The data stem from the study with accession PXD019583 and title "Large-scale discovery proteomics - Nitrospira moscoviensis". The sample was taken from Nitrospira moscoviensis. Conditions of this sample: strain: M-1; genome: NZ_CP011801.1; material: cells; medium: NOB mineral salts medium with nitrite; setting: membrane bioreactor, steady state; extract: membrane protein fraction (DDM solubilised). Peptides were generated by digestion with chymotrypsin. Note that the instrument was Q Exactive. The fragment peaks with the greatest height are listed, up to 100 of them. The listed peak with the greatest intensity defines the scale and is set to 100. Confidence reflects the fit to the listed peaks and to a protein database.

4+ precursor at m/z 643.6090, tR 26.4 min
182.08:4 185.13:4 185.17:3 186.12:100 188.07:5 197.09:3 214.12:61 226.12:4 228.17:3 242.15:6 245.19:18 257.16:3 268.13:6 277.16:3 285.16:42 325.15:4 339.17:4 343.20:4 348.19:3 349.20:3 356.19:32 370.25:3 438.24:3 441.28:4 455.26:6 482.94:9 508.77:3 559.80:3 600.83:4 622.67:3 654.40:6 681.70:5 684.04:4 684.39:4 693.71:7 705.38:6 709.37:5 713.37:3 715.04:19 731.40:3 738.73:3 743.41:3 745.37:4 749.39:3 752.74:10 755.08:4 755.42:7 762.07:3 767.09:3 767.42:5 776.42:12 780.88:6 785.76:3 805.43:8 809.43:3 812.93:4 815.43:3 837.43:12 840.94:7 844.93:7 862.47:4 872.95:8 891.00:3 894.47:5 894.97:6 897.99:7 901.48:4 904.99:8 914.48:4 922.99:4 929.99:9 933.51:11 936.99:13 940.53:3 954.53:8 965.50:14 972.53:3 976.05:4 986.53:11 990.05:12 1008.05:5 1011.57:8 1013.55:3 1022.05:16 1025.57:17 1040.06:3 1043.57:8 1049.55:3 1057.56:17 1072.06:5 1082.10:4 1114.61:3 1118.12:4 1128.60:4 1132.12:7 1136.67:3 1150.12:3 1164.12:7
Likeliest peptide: NVAAVKAPGFGDRRKAM[Oxidation]LEDIAIL (90%)
Modified residues: oxidation on M17 | Formula: C113H191N33O33S | Monoisotopic mass: 2570.4003 Da | Precursor error: +2.6 ppm | Explained intensity: 49% | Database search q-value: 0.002 | Protein match: Chaperonin GroEL (groEL, A0A0K2G9S5) | Residues: 271-294 | Taxon: Nitrospira moscoviensis | Order not fixed by the main ion series: N1-V2, K6-A7, P8-A16, M17-D20
Interpreted peaks:
  185.13 internal IA
  186.12 a2
  197.09 b2-17
  214.12 b2
  226.12 internal APG
  228.17 internal VK
  242.15 internal VAA
  245.19 y2
  257.16 a3
  268.13 b3-17
  285.16 b3
  339.17 b4-17
  356.19 b4
  370.25 internal AAVK
  438.24 b5-17
  455.26 b5
  654.40 b7
  715.04 b20^3
  752.74 b21^3
  776.42 b22^3
  933.51 y8
  986.53 y9-18
  1072.06 b20^2
  1114.61 y10-18
  1128.60 b21^2
  1164.12 b22^2